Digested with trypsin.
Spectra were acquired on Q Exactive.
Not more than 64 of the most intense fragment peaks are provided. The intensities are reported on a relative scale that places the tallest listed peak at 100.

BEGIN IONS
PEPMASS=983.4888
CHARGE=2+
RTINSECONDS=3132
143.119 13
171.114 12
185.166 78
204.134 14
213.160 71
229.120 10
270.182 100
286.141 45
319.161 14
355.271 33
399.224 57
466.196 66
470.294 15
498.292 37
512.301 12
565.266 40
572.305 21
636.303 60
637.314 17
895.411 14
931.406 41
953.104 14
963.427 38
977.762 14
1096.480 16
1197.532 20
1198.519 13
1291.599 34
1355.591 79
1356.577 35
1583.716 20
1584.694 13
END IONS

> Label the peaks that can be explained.
y2 +GK at 204.134; y3 +D at 319.161; y4 +M[Oxidation] at 466.196; y5 +V at 565.266; y6 +A at 636.303; y8 +C[Carbamidomethyl]V at 895.411; y10 +NS at 1096.480; y11 +T at 1197.532; y13 +GT at 1355.591; y15 +DL at 1583.716; b2 +VI at 213.160; b3 +G at 270.182; b5 +ID at 498.292; y6-CH4SO at 572.305; y13-CH4SO at 1291.599; a2 at 185.166; IG-CO internal at 143.119; IG internal at 171.114; ID internal at 229.120; GID internal at 286.141; IGID internal at 399.224

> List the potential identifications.
* VIGIDLGTTNSC[Carbamidomethyl]VAVM[Oxidation]DGK (prob. 99%)

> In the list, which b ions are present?
b2, b3 and b5.